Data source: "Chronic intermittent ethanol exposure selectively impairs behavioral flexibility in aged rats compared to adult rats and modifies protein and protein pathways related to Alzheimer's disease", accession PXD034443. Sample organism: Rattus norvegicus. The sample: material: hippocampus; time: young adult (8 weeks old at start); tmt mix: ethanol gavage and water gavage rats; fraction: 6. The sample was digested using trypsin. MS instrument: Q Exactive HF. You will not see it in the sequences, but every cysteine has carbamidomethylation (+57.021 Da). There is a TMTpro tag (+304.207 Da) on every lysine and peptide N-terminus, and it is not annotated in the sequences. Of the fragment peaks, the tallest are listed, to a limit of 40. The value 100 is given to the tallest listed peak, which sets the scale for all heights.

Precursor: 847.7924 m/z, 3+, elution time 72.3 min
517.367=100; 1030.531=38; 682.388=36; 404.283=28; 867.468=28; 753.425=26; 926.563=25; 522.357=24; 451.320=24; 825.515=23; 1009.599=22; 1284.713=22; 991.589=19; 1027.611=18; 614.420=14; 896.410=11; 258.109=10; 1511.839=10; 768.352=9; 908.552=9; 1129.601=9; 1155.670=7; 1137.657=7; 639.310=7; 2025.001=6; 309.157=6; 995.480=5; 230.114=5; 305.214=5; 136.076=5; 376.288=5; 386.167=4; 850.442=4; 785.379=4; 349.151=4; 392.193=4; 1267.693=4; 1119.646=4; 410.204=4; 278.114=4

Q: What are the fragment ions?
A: 451.32 -> y1 | 522.36 -> y2 | 682.39 -> y3 | 753.43 -> y4 | 867.47 -> y5 | 1030.53 -> y6 | 1129.60 -> y7 | 2025.00 -> y15 | 404.28 -> b1 | 517.37 -> b2 | 614.42 -> b3 | 825.52 -> b5 | 926.56 -> b6 | 1027.61 -> b7 | 1155.67 -> b8 | 1284.71 -> b9 | 1511.84 -> b11 | 850.44 -> y5-NH3 | 908.55 -> b6-H2O | 1009.60 -> b7-H2O | 1137.66 -> b8-H2O | 1267.69 -> b9-NH3 | 376.29 -> a1 | 230.11 -> internal TQ | 258.11 -> internal QE | 278.11 -> internal YN | 309.16 -> internal PPN | 349.15 -> internal YNA | 386.17 -> internal QEQ | 410.20 -> internal PPNT | 639.31 -> internal PPNTTQ | 136.08 -> immonium Y | 305.21 -> whole tag

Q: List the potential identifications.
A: VLPPNTTQEQVYNACAK - 0.99

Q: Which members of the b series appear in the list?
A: b1, b2, b3, b5, b6, b7, b8, b9 and b11.

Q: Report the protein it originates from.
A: Kinesin heavy chain isoform 5C (Kif5c, P56536), residues 52 to 68.

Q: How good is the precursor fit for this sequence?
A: The calculated m/z equals 847.7924; accordingly, the error equals 0.0 ppm.

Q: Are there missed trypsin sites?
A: None present.